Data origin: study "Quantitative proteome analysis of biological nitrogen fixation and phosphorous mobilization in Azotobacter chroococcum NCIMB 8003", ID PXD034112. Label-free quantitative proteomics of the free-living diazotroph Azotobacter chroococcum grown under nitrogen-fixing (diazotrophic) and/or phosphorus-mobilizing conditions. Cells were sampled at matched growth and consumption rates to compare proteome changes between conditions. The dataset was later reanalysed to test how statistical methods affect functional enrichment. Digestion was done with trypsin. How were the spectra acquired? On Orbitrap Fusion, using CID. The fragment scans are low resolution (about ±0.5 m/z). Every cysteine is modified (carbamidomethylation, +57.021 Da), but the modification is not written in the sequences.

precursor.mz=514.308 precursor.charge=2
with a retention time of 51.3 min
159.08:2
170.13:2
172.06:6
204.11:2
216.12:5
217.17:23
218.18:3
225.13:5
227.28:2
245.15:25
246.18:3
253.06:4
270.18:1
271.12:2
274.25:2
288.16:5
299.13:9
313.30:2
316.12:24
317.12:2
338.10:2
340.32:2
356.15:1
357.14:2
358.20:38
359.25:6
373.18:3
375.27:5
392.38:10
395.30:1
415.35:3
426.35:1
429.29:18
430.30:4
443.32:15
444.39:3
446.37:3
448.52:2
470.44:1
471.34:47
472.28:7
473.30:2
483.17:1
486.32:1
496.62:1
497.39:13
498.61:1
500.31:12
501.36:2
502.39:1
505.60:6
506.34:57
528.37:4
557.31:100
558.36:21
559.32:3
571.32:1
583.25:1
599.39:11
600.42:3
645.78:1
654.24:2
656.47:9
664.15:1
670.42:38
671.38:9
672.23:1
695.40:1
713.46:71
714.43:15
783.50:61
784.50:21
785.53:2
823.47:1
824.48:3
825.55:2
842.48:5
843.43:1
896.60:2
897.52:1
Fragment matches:
217.17 a2
245.15 b2
340.32 b3-H2O
358.20 b3
359.25 b3 iso1
392.38 y9 2+
429.29 y5
430.30 y5 iso1
443.32 a4
471.34 b4
472.28 b4 iso1
500.31 y6
501.36 y6 iso1
528.37 b5
557.31 y7
558.36 y7 iso1
599.39 b6
600.42 b6 iso1
670.42 y8
671.38 y8 iso1
783.50 y9
784.50 y9 iso1
824.48 b9
825.55 b9 iso1
Top hit: MILLGAPGAGK
P(correct): 0.99
Next best: n/a
Modifications: none
Monoisotopic mass: 1026.5896 Da
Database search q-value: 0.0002
Precursor neutral mass: 1026.601 Da